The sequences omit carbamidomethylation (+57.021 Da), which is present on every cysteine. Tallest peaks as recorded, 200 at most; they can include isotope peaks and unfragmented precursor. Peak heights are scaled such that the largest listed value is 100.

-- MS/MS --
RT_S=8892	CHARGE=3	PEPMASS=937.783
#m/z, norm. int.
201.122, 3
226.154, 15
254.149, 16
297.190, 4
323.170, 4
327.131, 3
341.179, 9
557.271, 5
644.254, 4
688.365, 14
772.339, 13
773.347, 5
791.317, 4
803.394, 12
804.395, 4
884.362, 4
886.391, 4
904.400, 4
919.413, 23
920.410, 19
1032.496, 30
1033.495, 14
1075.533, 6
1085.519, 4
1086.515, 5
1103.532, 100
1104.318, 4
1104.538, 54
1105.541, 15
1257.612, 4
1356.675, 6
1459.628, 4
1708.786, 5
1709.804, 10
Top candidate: KPSENTDFLAPGVSSFIDSNQQESIT, probability 90%
Formula: C121H187N31O46; Monoisotopic mass: 2810.3246 Da; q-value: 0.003; Stretches of unproven order: K1-P2, S3-D7, P11-G12, S14-T26
Peak annotations:
1103.532 → b10
1104.538 → b10 13C
1032.496 → b9
919.413 → b8
920.410 → b8 13C
254.149 → int. PGV
1105.541 → b10 13C2
226.154 → b2
1033.495 → b9 13C
772.339 → b7
341.179 → int. PGVS
1075.533 → a10
1356.675 → b13
1086.515 → b10-17
773.347 → b7 13C
1708.786 → y16
644.254 → int. PSENTD
1085.519 → b10-18
1257.612 → b12
201.122 → int. SI

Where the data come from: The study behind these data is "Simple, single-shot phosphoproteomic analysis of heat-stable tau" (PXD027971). Species listed for the study: Macaca mulatta and Rattus norvegicus. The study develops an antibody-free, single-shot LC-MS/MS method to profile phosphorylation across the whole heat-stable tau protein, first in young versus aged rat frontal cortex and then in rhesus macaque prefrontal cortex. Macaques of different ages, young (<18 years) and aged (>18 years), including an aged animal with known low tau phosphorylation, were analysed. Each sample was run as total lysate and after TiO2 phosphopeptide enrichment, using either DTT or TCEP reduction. enzyme=trypsin. The instrument in this experiment was Q Exactive.